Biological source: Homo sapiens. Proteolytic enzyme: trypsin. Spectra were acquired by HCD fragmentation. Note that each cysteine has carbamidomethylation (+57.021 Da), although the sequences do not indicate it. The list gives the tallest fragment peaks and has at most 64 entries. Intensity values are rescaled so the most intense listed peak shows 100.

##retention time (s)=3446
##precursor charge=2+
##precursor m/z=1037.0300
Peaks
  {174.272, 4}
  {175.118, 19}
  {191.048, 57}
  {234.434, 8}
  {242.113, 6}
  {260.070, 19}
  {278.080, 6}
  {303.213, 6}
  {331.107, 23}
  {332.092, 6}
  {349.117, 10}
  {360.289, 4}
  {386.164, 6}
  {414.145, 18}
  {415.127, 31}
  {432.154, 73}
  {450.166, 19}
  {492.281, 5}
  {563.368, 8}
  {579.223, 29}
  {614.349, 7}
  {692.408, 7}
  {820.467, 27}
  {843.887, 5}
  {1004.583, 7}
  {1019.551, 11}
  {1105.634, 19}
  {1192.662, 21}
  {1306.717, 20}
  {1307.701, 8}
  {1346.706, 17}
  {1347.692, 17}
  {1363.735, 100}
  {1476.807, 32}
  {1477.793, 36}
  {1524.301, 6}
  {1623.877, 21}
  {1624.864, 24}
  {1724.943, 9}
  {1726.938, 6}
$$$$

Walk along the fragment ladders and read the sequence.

The precursor has m/z 1037.0300 and charge 2+, which gives a neutral mass of 2072.045 Da.

y series (read from the C-terminus; start 19.018, water plus a proton):
y1 175.118: +156.100 = R
y2 303.213: +128.095 = K
y4 563.368: +260.155 = a gap consistent with F + L/I
y5 692.408: +129.040 = E
y6 820.467: +128.059 = Q
y8 1004.583: +184.116 = a gap consistent with A + L/I
y9 1105.634: +101.051 = T
y10 1192.662: +87.028 = S
y11 1306.717: +114.055 = N
y12 1363.735: +57.018 = G
y13 1476.807: +113.072 = L/I
y14 1623.877: +147.070 = F
y15 1724.943: +101.066 = T
Mass difference, last y ion to MH+: 348.11 = an unread stretch

b series, N-terminal residue first, counted from a proton (1.007):
b1 191.048: +190.041 = M(+15.99) with the terminal +43.01
b2 278.080: +87.032 = S
b3 349.117: +71.037 = A
b4 450.166: +101.049 = T

Reading, N- to C-terminus: (carb)-M(ox)SATFLGNST(184.116 Da)QE(260.155 Da)KR (unresolved stretches are given as masses). Mass does not tell L from I, so L stands for either.

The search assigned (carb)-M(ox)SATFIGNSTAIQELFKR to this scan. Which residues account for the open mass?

184.116: AI, 184.121 by calculation
260.155: LF, 260.152 by calculation
Peptide mass: 2072.036 Da (calculated).

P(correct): 99%
Explained peaks: 175.12: y1, 191.05: b1, 260.07: b2-H2O, 278.08: b2, 303.21: y2, 331.11: b3-H2O, 349.12: b3, 386.16: b4-CH4SO, 432.15: b4-H2O, 450.17: b4, 563.37: y4, 579.22: b5-H2O, 692.41: y5, 820.47: y6, 1004.58: y8, 1105.63: y9, 1192.66: y10, 1306.72: y11, 1346.71: y12-NH3, 1363.74: y12, 1476.81: y13, 1623.88: y14, 1724.94: y15